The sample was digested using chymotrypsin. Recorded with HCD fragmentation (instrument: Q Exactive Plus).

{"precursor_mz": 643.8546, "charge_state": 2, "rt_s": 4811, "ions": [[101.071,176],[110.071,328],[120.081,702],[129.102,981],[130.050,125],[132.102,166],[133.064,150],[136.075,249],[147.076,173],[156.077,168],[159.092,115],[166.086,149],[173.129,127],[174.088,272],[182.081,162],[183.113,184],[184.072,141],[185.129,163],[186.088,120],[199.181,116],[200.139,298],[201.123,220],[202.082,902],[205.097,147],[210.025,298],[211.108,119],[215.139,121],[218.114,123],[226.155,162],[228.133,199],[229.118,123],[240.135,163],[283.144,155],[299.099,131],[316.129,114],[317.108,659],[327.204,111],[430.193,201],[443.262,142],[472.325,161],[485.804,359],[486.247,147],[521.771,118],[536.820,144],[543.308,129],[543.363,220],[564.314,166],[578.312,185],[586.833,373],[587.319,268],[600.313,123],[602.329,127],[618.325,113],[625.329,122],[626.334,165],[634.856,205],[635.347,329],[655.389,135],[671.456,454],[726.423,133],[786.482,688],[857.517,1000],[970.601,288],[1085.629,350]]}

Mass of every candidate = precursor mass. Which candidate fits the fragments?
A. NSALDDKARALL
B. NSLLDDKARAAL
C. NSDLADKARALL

The answer is NSDLADKARALL, option C.

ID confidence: 0.99
Annotated peaks: 132.102 y1 | 472.325 y4 | 543.363 y5 | 671.456 y6 | 786.482 y7 | 857.517 y8 | 970.601 y9 | 485.804 y9++ | 1085.629 y10 | 586.833 y11++ | 202.082 b2 | 317.108 b3 | 430.193 b4 | 486.247 b9++ | 521.771 b10++ | 578.312 b11++ | 184.072 b2-H2O | 299.099 b3-H2O | 174.088 a2 | 634.856 p-H2O++ | 635.347 p-NH3++ | 185.129 internal LA | 200.139 internal KA | 201.123 internal DL-CO | 229.118 internal DL